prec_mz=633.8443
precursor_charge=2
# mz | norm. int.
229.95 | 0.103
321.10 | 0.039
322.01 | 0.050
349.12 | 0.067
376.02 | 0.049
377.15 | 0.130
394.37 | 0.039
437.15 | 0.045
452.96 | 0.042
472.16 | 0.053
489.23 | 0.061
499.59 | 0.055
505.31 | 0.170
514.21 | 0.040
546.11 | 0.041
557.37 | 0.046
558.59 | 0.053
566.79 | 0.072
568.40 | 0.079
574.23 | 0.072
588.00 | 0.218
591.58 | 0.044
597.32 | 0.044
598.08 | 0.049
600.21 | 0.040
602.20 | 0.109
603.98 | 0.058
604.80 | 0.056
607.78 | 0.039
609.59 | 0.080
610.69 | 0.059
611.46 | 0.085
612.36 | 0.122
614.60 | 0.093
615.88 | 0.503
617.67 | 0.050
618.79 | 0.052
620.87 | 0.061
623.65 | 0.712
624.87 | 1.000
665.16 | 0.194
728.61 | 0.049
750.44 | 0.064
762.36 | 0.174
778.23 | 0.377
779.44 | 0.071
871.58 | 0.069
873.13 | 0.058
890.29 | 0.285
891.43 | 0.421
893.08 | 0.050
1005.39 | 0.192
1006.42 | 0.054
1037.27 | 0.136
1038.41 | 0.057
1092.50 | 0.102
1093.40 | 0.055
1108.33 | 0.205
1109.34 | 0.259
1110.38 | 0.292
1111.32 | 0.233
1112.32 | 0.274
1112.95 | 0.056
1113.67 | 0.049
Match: [+229.1629]-FQC[+57.0215]ILNSR (99%)
Modified residues: a TMT 6/10/11-plex tag on the N-terminus and carbamidomethylation on C3; Theoretical neutral mass: 1265.6753 Da; Precursor error: -1.0 ppm; Explained intensity: 41%; Bonds covered: 7 of 7; From protein: Peroxisome assembly protein 22 (PEX22, P39718); Protein positions: 134-141; Organism: Saccharomyces cerevisiae; Neutral mass: 1265.674 Da; Order not shown by the fragments: none
Ions assigned: 376.02: y3, 489.23: y4, 602.20: y5, 762.36: y6, 890.29: y7, 377.15: b1, 505.31: b2, 665.16: b3, 778.23: b4, 891.43: b5, 1005.39: b6, 1092.50: b7, 472.16: y4-NH3, 349.12: a1, 624.87: prec-H2O 2+, 1006.42: b6 isotope, 1093.40: b7 isotope

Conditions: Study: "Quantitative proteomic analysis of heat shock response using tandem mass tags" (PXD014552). Species of origin: Saccharomyces cerevisiae. Sample conditions: run type: fraction series; method: TMT 2-plex, multinotch SPS-MS3, Orbitrap Fusion; fraction: fraction 5. Fragment m/z values are accurate only to about 0.5.